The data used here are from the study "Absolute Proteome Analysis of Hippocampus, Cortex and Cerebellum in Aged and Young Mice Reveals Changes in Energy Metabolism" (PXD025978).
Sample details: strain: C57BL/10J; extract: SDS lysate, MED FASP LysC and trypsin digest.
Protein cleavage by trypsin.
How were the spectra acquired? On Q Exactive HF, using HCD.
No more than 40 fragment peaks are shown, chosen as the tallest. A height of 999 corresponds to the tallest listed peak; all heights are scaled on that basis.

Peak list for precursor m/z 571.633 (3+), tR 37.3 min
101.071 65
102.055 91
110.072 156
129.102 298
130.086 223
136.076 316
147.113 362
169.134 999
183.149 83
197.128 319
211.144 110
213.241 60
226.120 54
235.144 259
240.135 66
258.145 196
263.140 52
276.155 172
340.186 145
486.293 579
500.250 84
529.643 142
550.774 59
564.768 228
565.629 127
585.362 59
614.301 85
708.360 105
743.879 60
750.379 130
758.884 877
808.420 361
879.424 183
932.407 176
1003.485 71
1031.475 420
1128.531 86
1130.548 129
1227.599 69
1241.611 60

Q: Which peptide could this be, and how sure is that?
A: PVTNSRDTQEVPLEK, 0.99

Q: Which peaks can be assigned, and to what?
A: 147.11 (y1), 276.16 (y2), 486.29 (y4), 585.36 (y5), 708.36 (y12++), 758.88 (y13++), 808.42 (y14++), 197.13 (b2), 500.25 (b9++), 1128.53 (b10), 564.77 (b10++), 1227.60 (b11), 614.30 (b11++), 129.10 (y1-H2O), 130.09 (y1-NH3), 258.15 (y2-H2O), 750.38 (y13-NH3++), 169.13 (a2), 565.63 (precursor-H2O+++), 183.15 (internal-PL-CO), 211.14 (internal-PL), 340.19 (internal-PLE), 101.07 (imm. Q), 102.06 (imm. E)

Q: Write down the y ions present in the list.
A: y1, y2, y4, y5, y12, y13 and y14.